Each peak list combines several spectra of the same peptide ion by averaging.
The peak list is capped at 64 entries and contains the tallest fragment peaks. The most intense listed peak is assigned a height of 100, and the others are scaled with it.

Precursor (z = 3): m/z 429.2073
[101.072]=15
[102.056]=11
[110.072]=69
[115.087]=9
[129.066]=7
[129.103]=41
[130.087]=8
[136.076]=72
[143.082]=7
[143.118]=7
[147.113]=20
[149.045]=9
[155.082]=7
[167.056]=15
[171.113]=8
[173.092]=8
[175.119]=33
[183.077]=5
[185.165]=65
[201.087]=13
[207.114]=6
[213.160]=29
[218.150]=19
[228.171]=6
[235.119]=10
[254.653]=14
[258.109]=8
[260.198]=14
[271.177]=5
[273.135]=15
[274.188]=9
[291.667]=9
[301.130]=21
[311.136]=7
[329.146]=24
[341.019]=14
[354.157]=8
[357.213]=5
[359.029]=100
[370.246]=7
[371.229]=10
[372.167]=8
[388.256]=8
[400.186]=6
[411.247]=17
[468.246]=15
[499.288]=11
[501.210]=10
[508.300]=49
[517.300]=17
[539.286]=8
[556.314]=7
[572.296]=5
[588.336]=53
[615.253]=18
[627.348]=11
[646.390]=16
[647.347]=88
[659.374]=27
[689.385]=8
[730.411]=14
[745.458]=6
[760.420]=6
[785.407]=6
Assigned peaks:
102.056: imm E
110.072: imm H
136.076: imm Y
175.119: y1
254.653: y4++
273.135: a2
274.188: y2
301.130: b2
354.157: b3-H2O
372.167: b3
411.247: y3
501.210: b4
508.300: y4
615.253: b5
785.407: y6
Likeliest peptide: HYAENYPHVR 0.99
Elemental formula: C58H80N18O16 | Calculated monoisotopic mass: 1284.6000 Da | Bond coverage: 8 of 9 | Stretches of unproven order: H1-Y2

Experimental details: Biological source: Escherichia coli. The fragments were produced by HCD.